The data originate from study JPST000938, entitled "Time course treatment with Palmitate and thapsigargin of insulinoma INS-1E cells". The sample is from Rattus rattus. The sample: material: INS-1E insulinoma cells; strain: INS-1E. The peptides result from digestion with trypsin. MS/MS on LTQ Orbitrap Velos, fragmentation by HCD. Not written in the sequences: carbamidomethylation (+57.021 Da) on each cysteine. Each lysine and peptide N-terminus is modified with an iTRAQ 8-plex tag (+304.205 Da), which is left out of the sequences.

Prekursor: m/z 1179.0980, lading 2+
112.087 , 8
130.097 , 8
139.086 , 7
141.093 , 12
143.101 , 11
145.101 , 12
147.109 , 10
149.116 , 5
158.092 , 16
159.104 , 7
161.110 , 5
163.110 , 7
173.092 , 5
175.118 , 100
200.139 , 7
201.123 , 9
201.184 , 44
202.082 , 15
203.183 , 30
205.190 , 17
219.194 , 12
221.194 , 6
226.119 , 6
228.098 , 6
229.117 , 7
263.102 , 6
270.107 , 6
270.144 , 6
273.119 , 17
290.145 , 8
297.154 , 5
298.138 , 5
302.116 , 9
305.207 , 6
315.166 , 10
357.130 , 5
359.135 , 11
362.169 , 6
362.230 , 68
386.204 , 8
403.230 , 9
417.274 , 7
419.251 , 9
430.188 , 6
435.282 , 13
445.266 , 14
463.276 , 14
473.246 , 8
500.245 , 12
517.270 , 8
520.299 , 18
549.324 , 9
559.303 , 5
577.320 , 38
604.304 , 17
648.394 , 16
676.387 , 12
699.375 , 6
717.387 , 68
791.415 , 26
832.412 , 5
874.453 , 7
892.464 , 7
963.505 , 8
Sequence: GTGGVDTAATGSVFDISNLDR
Probability: 0.99
Alternatives: none
Modifications: only the fixed ones | Molecular formula: C92[13C]7H161N28[15N]O37 | Calculated mass: 2356.1813 Da | Precursor mass error: +0.0 ppm | Source protein: Creatine kinase U-type, mitochondrial (Ckmt1, Q5BJT9) | Residues: 355-375 | Order not shown by the fragments: A9-F14
Labelled peaks: y1 175.118, y2 290.145, y3 403.230, y4 517.270, y5 604.304, y6 717.387, y7 832.412, b1 362.230, b2 463.276, b3 520.299, b4 577.320, b5 676.387, b6 791.415, b7 892.464, b8 963.505, y1-NH3 158.092, y2-NH3 273.119, y3-NH3 386.204, y4-NH3 500.245, y6-H2O 699.375, b2-H2O 445.266, b4-H2O 559.303, b7-H2O 874.453, a2 435.282, a4 549.324, a5 648.394, int TA 173.092, int IS 201.123, int SN 202.082, int DI 229.117, int FD 263.102, int ISN-H2O 297.154, int ISN 315.166, int VFD 362.169, int DISN 430.188, immonium R-NH3 112.087, tag ion 305.207